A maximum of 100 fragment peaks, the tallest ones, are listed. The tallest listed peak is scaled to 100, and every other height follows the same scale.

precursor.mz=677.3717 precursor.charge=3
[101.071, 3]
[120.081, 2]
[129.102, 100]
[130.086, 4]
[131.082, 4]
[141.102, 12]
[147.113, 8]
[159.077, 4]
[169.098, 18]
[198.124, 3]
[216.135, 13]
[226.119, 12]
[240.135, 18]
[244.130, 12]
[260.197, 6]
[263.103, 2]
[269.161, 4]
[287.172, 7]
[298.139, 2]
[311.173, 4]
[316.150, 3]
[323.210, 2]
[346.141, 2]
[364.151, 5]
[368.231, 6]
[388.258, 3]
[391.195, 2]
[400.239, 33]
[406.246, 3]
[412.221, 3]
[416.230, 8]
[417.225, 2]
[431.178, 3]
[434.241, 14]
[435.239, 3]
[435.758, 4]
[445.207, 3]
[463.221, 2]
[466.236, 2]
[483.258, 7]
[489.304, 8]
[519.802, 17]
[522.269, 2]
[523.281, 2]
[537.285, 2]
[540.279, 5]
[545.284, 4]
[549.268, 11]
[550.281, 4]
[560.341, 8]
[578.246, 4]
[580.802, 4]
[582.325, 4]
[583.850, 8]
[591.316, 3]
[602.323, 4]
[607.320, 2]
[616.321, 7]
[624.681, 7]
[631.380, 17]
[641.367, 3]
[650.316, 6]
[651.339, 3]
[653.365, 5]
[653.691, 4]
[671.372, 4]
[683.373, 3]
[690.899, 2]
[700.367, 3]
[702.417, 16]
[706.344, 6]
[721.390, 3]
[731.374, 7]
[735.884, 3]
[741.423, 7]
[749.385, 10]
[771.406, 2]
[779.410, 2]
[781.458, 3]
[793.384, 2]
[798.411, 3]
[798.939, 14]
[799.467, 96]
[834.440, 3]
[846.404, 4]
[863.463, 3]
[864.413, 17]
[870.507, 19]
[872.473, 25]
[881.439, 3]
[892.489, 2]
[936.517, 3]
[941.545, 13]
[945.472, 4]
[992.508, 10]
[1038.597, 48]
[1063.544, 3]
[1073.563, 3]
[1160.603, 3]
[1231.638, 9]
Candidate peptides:
- ASKFDTVDKPAAPAAATQLK - 99%
Precursor error: +4.4 ppm; Bond coverage: 19 of 19; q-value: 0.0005; From protein: S-layer protein (slp, Q6M088); Position in protein: 322-341; Precursor neutral mass: 2029.093 Da; Termini: one end was not made by the enzyme
Peak annotations: 147.11 -> y1, 260.20 -> y2, 388.26 -> y3, 489.30 -> y4, 560.34 -> y5, 631.38 -> y6, 702.42 -> y7, 799.47 -> y8, 400.24 -> y8++, 870.51 -> y9, 435.76 -> y9++, 941.55 -> y10, 1038.60 -> y11, 519.80 -> y11++, 583.85 -> y12++, 641.37 -> y13++, 690.90 -> y14++, 741.42 -> y15++, 798.94 -> y16++, 872.47 -> y17++, 936.52 -> y18++, 624.68 -> y18+++, 653.69 -> y19+++, 159.08 -> b2, 287.17 -> b3, 434.24 -> b4, 549.27 -> b5, 650.32 -> b6, 749.39 -> b7, 864.41 -> b8, 992.51 -> b9, 545.28 -> b10++, 1160.60 -> b11, 580.80 -> b11++, 1231.64 -> b12, 616.32 -> b12++, 700.37 -> b14++, 735.88 -> b15++, 771.41 -> b16++, 129.10 -> y1-H2O, 130.09 -> y1-NH3, 781.46 -> y8-H2O, 863.46 -> y17-H2O++, 269.16 -> b3-H2O, 416.23 -> b4-H2O, 731.37 -> b7-H2O, 846.40 -> b8-H2O, 607.32 -> b12-H2O++, 131.08 -> a2, 406.25 -> a4, 721.39 -> a7, 671.37 -> prec-H2O+++, 141.10 -> internal PA-CO, 169.10 -> internal PA, 198.12 -> internal SK-H2O, 216.14 -> internal SK, 240.14 -> internal PAA, 244.13 -> internal DK, 263.10 -> internal FD, 298.14 -> internal DTV-H2O, 311.17 -> internal AAPA, 316.15 -> internal DTV, 346.14 -> internal FDT-H2O, 364.15 -> internal FDT, 368.23 -> internal KPAA, 412.22 -> internal DKPA, 431.18 -> internal DTVD, 463.22 -> internal FDTV, 540.28 -> internal PAAATQ, 101.07 -> imm Q, 120.08 -> imm F

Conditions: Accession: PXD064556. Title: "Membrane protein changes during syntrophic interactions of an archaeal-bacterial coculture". The study's record names Nitratidesulfovibrio vulgaris str. Hildenborough and Methanococcus maripaludis S2. Conditions of this sample: treatment: monoculture; material: whole cells; medium: CCMA medium, anaerobic, 37 °C; time: stationary phase. Proteins were cut into peptides with trypsin. How were the spectra acquired? On Orbitrap Exploris 480, using HCD.